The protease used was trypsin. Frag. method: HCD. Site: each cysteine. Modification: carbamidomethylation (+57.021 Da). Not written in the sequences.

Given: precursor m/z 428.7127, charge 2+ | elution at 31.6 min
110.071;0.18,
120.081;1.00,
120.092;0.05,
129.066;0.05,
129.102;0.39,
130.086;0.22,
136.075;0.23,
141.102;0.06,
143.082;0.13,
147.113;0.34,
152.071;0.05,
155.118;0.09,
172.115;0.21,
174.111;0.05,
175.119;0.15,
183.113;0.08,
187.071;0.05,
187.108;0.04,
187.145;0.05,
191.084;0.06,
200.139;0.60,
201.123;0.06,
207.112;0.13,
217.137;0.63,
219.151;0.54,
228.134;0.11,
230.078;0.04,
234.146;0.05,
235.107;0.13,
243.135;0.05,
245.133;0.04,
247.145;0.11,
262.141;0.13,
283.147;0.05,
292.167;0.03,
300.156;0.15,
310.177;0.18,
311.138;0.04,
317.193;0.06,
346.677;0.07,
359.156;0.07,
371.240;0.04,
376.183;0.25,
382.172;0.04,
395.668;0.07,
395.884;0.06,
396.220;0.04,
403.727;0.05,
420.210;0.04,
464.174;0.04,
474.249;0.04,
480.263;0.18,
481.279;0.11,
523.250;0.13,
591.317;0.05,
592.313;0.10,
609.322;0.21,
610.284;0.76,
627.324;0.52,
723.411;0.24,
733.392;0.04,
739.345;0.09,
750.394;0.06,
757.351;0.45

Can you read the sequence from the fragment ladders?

The neutral mass is 855.411 Da for the 2+ precursor at m/z 428.7127.

y fragments, read from the C-terminus, starting with one water and one proton (19.018):
y1 147.113: +128.095 = K
y2 262.141: +115.028 = D
y3 376.183: +114.042 = N
y4 523.250: +147.067 = F
y5 610.284: +87.034 = S
y6 757.351: +147.067 = F
Intact peptide (MH+) less the final y ion: 99.07 = V

The matched peptide is VFSFNDK, calculated mass 855.413 Da.

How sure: 0.99
Fragment matches: 120.081 is imm. F, 129.102 is y1-H2O+, 130.086 is y1-NH3+, 147.113 is y1+, 219.151 is a2+, 247.145 is b2+, 262.141 is y2+, 359.156 is y3-NH3+, 376.183 is y3+, 523.250 is y4+, 610.284 is y5+, 739.345 is y6-H2O+, 757.351 is y6+